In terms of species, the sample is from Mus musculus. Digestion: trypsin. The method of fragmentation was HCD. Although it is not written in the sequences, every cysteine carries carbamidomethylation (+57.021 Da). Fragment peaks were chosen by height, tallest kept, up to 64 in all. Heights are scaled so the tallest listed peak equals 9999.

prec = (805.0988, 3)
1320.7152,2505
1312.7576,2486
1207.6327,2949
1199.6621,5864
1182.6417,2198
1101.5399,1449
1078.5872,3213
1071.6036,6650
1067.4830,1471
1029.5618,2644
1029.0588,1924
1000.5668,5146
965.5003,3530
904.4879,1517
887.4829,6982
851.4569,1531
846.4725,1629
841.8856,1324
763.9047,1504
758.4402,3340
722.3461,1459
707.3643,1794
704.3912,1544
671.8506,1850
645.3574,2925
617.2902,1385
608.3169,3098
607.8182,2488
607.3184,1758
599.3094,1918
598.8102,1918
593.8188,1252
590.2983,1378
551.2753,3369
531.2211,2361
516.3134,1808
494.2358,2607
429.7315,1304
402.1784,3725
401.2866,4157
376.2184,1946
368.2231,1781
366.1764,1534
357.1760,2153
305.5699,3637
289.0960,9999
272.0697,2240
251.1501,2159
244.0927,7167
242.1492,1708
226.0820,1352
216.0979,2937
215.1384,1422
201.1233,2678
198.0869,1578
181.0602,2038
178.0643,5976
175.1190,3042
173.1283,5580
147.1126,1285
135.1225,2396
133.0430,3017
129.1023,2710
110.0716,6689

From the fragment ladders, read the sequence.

Neutral mass 2412.275 Da (precursor m/z 805.0988, 3+).

Reading the y ions from the C-terminus, with water plus a proton (19.018) as the start:
y1 175.1190: +156.1012 = R
y3 401.2866: +226.1676 = maybe L/I + L/I
y4 516.3134: +115.0268 = D
y5 645.3574: +129.0440 = E
y6 758.4402: +113.0828 = L/I
y7 887.4829: +129.0427 = E
y8 1000.5668: +113.0839 = L/I
y9 1071.6036: +71.0368 = A
y10 1199.6621: +128.0585 = Q
y11 1312.7576: +113.0955 = L/I
What is left from the last y ion to MH+: 1100.52 = a gap (residues unknown)

Take a proton (1.007) as the start and read the b series from the N-terminus:
b2 244.0927: +243.0854 = possibly D + Q, or E + N, or G + W
b3 357.1760: +113.0833 = L/I
b4 494.2358: +137.0598 = H
b5 607.3184: +113.0826 = L/I
b6 722.3461: +115.0277 = D
b ion 1101.5399: +379.1938 = a gap (residues unknown)

Together the steps give (243.0854 Da)LHLD(379.1938 Da)LQALELED(226.1676 Da)R, with each open stretch written as its mass. Read L as L or I.

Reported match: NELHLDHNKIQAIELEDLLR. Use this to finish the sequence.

NE accounts for the 243.0854 gap (calc. 243.086).
HNK accounts for the 379.1938 gap (calc. 379.197).
LL accounts for the 226.1676 gap (calc. 226.168).
The whole peptide comes to 2412.276 Da, against 2412.275 measured.

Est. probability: 0.99
Peak assignments: {"b2+": 244.0927, "y7+": 887.4829, "imm H": 110.0716, "y9+": 1071.6036, "y10+": 1199.6621, "y8+": 1000.5668, "y3+": 401.2866, "b9++": 551.2753, "y6+": 758.4402, "b10++ 13C": 608.3169, "y1+": 175.1190, "a2+": 216.0979, "y5+": 645.3574, "y17++ 13C": 1029.5618, "b4+": 494.2358, "b10++": 607.8182, "y11+": 1312.7576, "y10-NH3+": 1182.6417, "int. LH": 251.1501, "b3+": 357.1760, "y17++": 1029.0588, "b10-H2O++": 598.8102, "b10-NH3++": 599.3094, "b11++": 671.8506, "y4+": 516.3134, "b12++": 707.3643, "b5+": 607.3184, "int. IQ": 242.1492, "y14++": 846.4725, "int. HLD": 366.1764, "b13++": 763.9047, "b6+": 722.3461, "b9+": 1101.5399, "b5-NH3+": 590.2983, "b2-H2O+": 226.0820}